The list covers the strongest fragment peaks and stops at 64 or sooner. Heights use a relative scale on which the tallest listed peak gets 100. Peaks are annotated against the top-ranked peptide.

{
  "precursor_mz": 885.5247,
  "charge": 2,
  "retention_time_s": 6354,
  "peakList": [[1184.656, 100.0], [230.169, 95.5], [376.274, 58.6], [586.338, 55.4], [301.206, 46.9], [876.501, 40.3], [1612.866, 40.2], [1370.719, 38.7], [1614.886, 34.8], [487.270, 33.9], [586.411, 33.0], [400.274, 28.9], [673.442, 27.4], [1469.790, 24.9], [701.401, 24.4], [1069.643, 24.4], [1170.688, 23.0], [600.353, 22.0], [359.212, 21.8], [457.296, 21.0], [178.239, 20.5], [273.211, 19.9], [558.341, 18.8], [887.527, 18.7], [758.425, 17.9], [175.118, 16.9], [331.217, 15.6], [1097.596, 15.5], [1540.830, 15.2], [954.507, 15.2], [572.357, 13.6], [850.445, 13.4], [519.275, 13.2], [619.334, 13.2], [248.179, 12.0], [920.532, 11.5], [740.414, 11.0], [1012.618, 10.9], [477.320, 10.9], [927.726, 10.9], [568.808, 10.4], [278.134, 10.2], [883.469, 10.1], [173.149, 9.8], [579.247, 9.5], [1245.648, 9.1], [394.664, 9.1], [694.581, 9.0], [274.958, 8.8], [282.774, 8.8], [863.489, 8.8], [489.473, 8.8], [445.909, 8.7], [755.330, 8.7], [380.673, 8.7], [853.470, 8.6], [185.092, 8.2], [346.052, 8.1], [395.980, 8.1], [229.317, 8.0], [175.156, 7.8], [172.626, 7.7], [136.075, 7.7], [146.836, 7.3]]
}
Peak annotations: cleaved tag 230.169, y1 376.274, b2 487.270, y3 586.411, y4 673.442, b4 701.401, y8 1069.643, y9 1170.688, b3 600.353, b1 359.212, b5 758.425, a1 331.217, b8 1097.596, a3 572.357, b5-18 740.414, y7 1012.618
Candidates, best first:
* [+229.1629]-EQITGPLESPIK[+229.1629]: 0.99
PTMs: a TMT 6/10/11-plex tag on the N-terminus and a TMT 6/10/11-plex tag on K12
Mass error: +0.5 ppm
Matched intensity: 34%
Cleavages seen: 8 of 11
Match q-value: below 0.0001
From protein: Deoxynucleoside triphosphate triphosphohydrolase SAMHD1 (SAMHD1, A0ABI8AJ15)
Location: 270-281
Residues whose order the peaks leave open: P6-E8, P10-I11

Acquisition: In terms of species, the sample is from Felis catus. The sample: material: kidney cortex. The proteins were cleaved with trypsin. Instrument used: Orbitrap Fusion Lumos.